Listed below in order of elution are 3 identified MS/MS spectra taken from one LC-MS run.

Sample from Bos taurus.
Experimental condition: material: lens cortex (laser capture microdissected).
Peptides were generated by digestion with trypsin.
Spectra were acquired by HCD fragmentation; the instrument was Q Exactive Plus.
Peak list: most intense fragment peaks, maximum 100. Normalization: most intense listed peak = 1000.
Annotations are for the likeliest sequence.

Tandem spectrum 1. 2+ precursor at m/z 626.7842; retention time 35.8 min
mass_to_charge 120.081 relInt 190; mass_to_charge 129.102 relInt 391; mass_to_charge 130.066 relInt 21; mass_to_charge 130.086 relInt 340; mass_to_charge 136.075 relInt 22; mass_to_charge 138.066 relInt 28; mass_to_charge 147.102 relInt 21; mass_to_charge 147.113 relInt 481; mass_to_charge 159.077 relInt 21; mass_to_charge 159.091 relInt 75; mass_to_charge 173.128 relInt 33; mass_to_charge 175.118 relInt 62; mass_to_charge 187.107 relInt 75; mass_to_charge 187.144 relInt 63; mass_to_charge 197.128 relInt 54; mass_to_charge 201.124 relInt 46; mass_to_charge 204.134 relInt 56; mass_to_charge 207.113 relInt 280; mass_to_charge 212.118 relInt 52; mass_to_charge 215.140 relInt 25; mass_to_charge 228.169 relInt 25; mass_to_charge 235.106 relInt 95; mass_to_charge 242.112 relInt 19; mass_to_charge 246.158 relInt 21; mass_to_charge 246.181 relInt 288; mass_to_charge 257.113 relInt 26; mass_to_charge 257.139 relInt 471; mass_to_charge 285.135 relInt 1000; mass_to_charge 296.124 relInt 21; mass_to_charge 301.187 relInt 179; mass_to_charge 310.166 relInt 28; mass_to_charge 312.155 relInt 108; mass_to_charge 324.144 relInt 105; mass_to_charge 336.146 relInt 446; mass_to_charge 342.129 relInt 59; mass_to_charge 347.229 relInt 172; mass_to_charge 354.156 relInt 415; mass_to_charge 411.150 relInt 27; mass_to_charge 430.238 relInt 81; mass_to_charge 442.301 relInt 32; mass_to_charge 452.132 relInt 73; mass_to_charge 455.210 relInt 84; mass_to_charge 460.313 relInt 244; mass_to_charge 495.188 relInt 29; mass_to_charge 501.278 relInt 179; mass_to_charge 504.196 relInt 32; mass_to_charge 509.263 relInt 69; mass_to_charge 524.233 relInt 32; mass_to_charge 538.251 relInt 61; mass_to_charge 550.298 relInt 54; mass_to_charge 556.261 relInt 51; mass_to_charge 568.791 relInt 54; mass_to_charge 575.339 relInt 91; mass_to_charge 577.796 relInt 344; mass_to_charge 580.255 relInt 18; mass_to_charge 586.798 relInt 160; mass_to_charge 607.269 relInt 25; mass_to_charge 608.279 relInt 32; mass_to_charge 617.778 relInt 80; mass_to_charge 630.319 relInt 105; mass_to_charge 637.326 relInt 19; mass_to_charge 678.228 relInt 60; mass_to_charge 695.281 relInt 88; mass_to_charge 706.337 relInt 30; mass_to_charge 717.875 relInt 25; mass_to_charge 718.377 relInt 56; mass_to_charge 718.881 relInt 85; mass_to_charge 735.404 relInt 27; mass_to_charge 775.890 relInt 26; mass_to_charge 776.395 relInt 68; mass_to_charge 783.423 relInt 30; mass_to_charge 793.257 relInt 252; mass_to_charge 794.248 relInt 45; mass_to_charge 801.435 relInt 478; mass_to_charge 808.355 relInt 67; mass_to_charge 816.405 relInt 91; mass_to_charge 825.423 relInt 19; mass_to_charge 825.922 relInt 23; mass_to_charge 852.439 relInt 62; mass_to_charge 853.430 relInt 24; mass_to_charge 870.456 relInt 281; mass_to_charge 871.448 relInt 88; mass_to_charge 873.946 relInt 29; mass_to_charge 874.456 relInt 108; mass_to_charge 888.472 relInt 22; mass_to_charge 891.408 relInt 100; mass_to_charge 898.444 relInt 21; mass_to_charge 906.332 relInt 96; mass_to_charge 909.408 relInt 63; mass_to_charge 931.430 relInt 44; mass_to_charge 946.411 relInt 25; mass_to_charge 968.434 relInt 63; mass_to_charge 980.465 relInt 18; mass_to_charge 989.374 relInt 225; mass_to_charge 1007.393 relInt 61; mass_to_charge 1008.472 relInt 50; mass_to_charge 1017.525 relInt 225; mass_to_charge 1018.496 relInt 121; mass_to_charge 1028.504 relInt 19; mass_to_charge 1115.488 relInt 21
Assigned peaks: 175.118 = y1 +R; 246.158 = y2 +A; 430.238 = y4 +PS; 501.278 = y5 +A; 630.319 = y6 +E; 816.405 = y7 +W; 931.430 = y8 +D; 235.106 = b2 +SF; 1007.393 = b9; 207.113 = a2; 617.778 = parent-H2O^2+; 120.081 = imm F; 159.091 = imm W
Potential peptides:
  SFSDWEAPSAR - 90%
Chemical formula: C55H77N15O19 | Bonds covered: 8 of 10 | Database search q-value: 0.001 | Source protein: Gamma-crystallin N (CRYGN, A0AAA9SAW0) | Precursor neutral mass: 1251.554 Da

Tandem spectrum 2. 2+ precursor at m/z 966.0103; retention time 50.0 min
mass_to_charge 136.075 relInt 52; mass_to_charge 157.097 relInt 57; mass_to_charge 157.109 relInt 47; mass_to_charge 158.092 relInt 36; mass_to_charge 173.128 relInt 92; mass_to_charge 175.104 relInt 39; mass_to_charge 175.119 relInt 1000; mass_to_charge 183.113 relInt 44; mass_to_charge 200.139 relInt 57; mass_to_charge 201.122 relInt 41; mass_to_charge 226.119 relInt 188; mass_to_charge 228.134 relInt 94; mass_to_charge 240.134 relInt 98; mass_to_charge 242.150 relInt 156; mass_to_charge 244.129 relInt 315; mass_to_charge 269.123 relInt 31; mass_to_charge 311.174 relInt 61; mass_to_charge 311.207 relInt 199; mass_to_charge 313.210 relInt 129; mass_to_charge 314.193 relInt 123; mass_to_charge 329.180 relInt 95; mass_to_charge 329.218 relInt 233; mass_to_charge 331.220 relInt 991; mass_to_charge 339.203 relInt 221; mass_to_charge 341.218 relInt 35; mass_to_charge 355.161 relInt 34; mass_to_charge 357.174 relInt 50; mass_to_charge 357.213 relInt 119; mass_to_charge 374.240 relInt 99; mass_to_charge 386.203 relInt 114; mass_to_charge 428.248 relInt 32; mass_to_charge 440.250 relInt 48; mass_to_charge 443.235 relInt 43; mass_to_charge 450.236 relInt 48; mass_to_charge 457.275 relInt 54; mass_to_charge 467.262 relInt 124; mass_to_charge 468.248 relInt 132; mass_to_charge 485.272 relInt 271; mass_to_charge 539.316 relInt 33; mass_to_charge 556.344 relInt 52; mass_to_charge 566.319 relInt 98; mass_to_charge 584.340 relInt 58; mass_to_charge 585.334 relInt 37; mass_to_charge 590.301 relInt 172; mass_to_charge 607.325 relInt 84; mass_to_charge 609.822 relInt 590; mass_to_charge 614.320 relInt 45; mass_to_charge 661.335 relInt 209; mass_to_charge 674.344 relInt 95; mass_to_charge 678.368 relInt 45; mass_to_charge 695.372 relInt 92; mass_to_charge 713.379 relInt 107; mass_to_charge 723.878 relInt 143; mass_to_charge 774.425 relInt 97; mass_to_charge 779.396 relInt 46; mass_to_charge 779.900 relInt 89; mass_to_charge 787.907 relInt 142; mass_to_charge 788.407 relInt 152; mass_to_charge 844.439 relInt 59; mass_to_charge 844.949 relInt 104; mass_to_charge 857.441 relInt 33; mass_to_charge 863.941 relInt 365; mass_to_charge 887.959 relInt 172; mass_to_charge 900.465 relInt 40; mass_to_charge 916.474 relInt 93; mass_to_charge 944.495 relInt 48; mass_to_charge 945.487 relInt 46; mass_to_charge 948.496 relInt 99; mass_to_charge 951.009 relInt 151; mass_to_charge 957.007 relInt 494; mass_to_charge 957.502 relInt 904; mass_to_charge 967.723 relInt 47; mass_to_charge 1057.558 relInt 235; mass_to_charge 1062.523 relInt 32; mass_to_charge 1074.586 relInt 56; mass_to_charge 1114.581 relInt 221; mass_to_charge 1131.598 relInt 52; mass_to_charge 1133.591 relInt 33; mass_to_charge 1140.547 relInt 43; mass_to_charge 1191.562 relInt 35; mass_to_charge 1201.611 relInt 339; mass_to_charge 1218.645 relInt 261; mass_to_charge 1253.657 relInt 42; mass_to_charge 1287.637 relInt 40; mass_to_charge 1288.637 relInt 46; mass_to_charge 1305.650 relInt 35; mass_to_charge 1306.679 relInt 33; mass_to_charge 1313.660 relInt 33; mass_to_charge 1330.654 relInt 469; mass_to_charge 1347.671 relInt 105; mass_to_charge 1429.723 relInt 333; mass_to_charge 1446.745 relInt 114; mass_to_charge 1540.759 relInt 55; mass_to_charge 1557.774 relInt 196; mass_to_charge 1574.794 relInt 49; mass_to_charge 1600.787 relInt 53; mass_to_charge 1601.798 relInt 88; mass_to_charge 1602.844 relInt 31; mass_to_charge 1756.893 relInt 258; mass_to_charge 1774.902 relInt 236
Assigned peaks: 175.119 = y1 +R; 331.220 = y2 +R; 607.325 = y4 +FE; 678.368 = y5 +A; 1074.586 = y8 +PWL; 1131.598 = y9 +G; 1218.645 = y10 +S; 609.822 = y10^2+; 1347.671 = y11 +E; 674.344 = y11^2+; 1446.745 = y12 +V; 723.878 = y12^2+; 1574.794 = y13 +Q; 787.907 = y13^2+; 844.439 = y14^2+ +I; 1774.902 = y15 +S; 887.959 = y15^2+; 916.474 = y16^2+ +G; 157.097 = b2 +VG; 244.129 = b3 +S; 357.213 = b4 +I; 485.272 = b5 +Q; 584.340 = b6 +V; 713.379 = b7 +E; 857.441 = b9 +SG; 1253.657 = b12 +PWL; 1600.787 = b15 +AFE; 1756.893 = b16 +R; 157.109 = y1-H2O; 158.092 = y1-NH3; 313.210 = y2-H2O; 314.193 = y2-NH3; 443.235 = y3-NH3; 590.301 = y4-NH3; 661.335 = y5-NH3; 774.425 = y6-NH3; 1057.558 = y8-NH3; 1114.581 = y9-NH3; 1201.611 = y10-NH3; 1330.654 = y11-NH3; 1429.723 = y12-NH3; 1557.774 = y13-NH3; 779.396 = y13-NH3^2+; 226.119 = b3-H2O; 339.203 = b4-H2O; 467.262 = b5-H2O; 468.248 = b5-NH3; 695.372 = b7-H2O; 1306.679 = b13-H2O; 329.218 = a4; 457.275 = a5; 556.344 = a6; 957.007 = parent-H2O^2+; 957.502 = parent-NH3^2+; 173.128 = int(SI-CO); 183.113 = int(SI-H2O); 200.139 = int(QV-CO); 201.122 = int(SI); 228.134 = int(QV); 242.150 = int(IQ); 311.174 = int(SIQ-H2O); 329.180 = int(SIQ); 341.218 = int(IQV); 357.174 = int(QVE); 386.203 = int(GSIQ); 428.248 = int(SIQV); 788.407 = y13^2+ 13C; 1601.798 = b15 13C
Potential peptides:
  VGSIQVESGPWLAFERR - 99%
Chemical formula: C87H135N25O25 | Bonds covered: 13 of 16 | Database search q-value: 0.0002 | Source protein: Beta-crystallin B3 (CRYBB3, P19141) | Precursor neutral mass: 1930.006 Da

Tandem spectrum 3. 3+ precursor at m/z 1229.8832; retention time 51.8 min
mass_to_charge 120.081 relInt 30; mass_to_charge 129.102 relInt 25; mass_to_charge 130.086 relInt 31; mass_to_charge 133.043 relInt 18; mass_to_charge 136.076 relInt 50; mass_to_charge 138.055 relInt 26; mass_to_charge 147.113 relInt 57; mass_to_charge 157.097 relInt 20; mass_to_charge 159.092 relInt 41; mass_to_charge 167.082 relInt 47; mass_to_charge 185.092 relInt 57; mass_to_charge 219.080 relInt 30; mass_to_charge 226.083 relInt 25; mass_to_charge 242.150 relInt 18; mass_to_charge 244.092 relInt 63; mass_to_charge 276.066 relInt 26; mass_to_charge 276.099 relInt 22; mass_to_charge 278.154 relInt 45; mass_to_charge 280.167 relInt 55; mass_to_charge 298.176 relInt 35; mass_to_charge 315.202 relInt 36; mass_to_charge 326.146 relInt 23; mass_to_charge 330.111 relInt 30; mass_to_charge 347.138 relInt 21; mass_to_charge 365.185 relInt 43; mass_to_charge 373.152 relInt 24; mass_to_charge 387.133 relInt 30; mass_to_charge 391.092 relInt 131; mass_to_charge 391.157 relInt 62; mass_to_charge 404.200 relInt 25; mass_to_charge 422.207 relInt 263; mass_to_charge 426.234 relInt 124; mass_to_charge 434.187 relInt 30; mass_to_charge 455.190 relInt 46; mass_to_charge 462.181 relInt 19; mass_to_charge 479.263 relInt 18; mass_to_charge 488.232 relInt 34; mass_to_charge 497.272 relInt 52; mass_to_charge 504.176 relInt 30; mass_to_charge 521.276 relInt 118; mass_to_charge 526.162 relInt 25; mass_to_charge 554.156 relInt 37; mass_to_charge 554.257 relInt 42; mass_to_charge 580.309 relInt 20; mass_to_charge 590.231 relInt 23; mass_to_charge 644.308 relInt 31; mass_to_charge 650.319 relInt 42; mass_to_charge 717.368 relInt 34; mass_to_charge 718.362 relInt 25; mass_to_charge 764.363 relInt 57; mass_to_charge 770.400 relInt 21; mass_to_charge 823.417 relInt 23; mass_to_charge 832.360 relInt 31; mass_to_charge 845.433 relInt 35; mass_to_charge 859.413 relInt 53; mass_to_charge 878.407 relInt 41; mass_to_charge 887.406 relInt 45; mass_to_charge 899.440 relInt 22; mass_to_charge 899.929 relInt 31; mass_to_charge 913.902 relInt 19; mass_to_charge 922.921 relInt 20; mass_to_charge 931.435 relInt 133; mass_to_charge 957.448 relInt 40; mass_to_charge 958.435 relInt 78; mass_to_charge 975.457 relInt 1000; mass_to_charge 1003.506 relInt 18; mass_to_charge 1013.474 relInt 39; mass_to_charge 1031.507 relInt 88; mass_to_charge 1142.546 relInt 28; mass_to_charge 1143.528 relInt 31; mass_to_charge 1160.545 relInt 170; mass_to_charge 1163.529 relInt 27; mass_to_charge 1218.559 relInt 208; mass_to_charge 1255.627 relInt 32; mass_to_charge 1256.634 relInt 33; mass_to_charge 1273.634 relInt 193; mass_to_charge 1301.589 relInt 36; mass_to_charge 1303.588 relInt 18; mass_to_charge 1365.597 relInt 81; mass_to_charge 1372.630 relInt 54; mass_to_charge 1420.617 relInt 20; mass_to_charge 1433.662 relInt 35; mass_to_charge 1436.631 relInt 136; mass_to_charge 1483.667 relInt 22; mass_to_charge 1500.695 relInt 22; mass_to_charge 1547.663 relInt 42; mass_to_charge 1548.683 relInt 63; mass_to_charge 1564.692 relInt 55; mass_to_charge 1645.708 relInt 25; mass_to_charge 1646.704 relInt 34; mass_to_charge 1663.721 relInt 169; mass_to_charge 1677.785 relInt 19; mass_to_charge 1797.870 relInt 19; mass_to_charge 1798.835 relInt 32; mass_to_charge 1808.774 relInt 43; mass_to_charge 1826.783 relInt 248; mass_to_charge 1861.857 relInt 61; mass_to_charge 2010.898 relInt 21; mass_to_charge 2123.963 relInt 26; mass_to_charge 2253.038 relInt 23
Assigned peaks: 147.113 = y1 +K; 278.154 = y2 +M; 365.185 = y3 +S; 422.207 = y4 +G; 521.276 = y5 +V; 650.319 = y6 +E; 764.363 = y7 +N; 878.407 = y8 +N; 975.457 = y9 +P; 488.232 = y9^2+; 1218.559 = y11 +GW; 1365.597 = y12 +M(+15.99); 1436.631 = y13 +A; 1564.692 = y14 +Q; 1677.785 = y15 +L; 1861.857 = y17 +PS; 931.435 = y17^2+; 244.092 = b2 +EN; 717.368 = b6; 845.433 = b7 +Q; 1031.507 = b8 +W; 1160.545 = b9 +E; 1273.634 = b10 +I; 1433.662 = b11 +C(+57.02); 1548.683 = b12 +D; 1663.721 = b13 +D; 832.360 = b13^2+; 1826.783 = b14 +Y; 913.902 = b14^2+; 2123.963 = b17 +PSL; 129.102 = y1-H2O; 130.086 = y1-NH3; 404.200 = y4-H2O; 957.448 = y9-H2O; 958.435 = y9-NH3; 1301.589 = y12-CH4SO; 1372.630 = y13-CH4SO; 1500.695 = y14-CH4SO; 1547.663 = y14-NH3; 1797.870 = y17-CH4SO; 899.440 = y17-CH4SO^2+; 922.921 = y17-NH3^2+; 226.083 = b2-H2O; 373.152 = b3-H2O; 1142.546 = b9-H2O; 1143.528 = b9-NH3; 1255.627 = b10-H2O; 1645.708 = b13-H2O; 1646.704 = b13-NH3; 1808.774 = b14-H2O; 1003.506 = a8; 157.097 = int(VG); 167.082 = int(PS-H2O); 185.092 = int(PS); 219.080 = int(AM(+15.99)); 242.150 = int(LQ); 276.066 = int(C(+57.02)D); 280.167 = int(PSL-H2O); 298.176 = int(PSL); 326.146 = int(PNN); 347.138 = int(QAM(+15.99)); 391.092 = int(C(+57.02)DD); 426.234 = int(PSLQ); 455.190 = int(PNNE); 462.181 = int(AM(+15.99)GW); 497.272 = int(PSLQA); 504.176 = int(IC(+57.02)DD); 554.156 = int(C(+57.02)DDY); 554.257 = int(PNNEV); 644.308 = int(PSLQAM(+15.99)); 120.081 = imm F; 133.043 = imm C(cam); 136.076 = imm Y; 159.092 = imm W; 1256.634 = b10-H2O 13C
Potential peptides:
  ENFIGRQWEIC(+57.02)DDYPSLQAM(+15.99)GWPNNEVGSMK - 99%
Chemical formula: C160H235N43O52S3 | Bonds covered: 24 of 30 | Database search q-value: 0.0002 | Source protein: Beta-crystallin A3 (CRYBA1, P11843) | Precursor neutral mass: 3686.628 Da